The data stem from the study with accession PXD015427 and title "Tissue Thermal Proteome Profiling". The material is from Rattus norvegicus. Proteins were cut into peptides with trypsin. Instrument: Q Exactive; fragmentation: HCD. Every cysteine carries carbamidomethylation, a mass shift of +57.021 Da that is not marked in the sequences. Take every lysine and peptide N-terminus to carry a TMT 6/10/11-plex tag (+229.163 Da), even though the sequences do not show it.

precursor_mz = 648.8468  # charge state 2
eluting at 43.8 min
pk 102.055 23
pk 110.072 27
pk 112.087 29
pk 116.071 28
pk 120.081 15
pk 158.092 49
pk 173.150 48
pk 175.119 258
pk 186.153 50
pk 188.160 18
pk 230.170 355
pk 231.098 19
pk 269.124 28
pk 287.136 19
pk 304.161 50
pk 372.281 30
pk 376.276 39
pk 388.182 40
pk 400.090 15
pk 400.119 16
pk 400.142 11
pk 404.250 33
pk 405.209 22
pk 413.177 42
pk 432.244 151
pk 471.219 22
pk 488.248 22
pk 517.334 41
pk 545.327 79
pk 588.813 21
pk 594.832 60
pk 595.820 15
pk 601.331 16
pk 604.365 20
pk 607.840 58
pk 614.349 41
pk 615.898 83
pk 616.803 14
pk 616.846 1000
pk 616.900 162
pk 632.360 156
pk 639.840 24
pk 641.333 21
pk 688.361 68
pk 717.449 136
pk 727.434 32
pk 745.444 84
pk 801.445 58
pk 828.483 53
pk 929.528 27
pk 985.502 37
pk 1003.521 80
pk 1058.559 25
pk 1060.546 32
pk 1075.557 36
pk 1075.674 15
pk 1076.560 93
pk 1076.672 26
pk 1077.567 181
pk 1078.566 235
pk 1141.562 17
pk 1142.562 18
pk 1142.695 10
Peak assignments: y1 = 175.119; y2 = 304.161; y3 = 405.209; b1 = 432.244; b2 = 545.327; b3 = 632.360; b4 = 745.444; y1-NH3 = 158.092; y2-NH3 = 287.136; y3-NH3 = 388.182; y4-CH4SO = 488.248; y5-CH4SO = 601.331; y6-CH4SO = 688.361; y7-CH4SO = 801.445; b3-H2O = 614.349; b4-H2O = 727.434; b5-CH4SO = 828.483; b6-CH4SO = 929.528; a1 = 404.250; a2 = 517.334; a3 = 604.365; a4 = 717.449; p-CH4SO++ = 616.846; p-H2O++ = 639.840; imm. E = 102.055; imm. R-NH3 = 112.087; tag ion = 230.170
Call: W[Oxidation]ISIM[Oxidation]TER [90%]
Modified residues: oxidation on W1 and oxidation on M5
Elemental formula: C54[13C]4H94N13[15N]O17S
Mass error: +3.4 ppm
Bond coverage: 7 of 7
Measured neutral mass: 1295.679 Da
Stretches of unproven order: none